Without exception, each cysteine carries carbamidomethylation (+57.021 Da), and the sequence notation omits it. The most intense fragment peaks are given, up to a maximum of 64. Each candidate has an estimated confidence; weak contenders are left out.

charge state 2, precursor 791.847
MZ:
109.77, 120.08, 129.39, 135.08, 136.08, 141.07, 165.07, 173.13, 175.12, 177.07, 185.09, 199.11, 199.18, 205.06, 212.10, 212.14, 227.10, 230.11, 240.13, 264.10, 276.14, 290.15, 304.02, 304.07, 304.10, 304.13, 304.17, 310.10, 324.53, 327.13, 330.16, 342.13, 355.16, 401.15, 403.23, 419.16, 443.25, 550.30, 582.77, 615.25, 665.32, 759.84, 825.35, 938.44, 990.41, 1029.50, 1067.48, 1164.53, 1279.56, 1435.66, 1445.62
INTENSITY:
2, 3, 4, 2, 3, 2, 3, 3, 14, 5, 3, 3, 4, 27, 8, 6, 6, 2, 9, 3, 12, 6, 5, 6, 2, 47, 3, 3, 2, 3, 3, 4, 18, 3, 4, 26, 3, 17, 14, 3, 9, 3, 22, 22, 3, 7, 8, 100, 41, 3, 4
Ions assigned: {"120.08": "imm(F)", "141.07": "b2-CH4SO", "175.12": "y1", "177.07": "a2", "199.11": "internal PE-CO", "205.06": "b2", "227.10": "internal PE", "240.13": "b3-CH4SO", "276.14": "a3", "290.15": "y2", "304.13": "b3", "342.13": "internal DPE", "355.16": "b4-CH4SO", "401.15": "b4-H2O", "403.23": "y3", "419.16": "b4", "550.30": "y4", "582.77": "y9++", "615.25": "internal PELCD", "665.32": "y5", "825.35": "y6", "938.44": "y7", "1067.48": "y8", "1164.53": "y9", "1279.56": "y10", "1435.66": "y12"}
Call: M[+15.9949]GVDPELCDFIDR
Confidence: 99%
Alternatives: none found
Modifications: oxidation on M1; Chemical formula: C66H103N17O24S2; Calculated monoisotopic mass: 1581.6803 Da; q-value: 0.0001; Order not fixed by the main ion series: none

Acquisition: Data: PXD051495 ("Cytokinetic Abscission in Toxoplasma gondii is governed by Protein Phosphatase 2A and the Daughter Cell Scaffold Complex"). Biological source: Toxoplasma gondii. The protease used was trypsin. Mass spectrometer used: Q Exactive HF.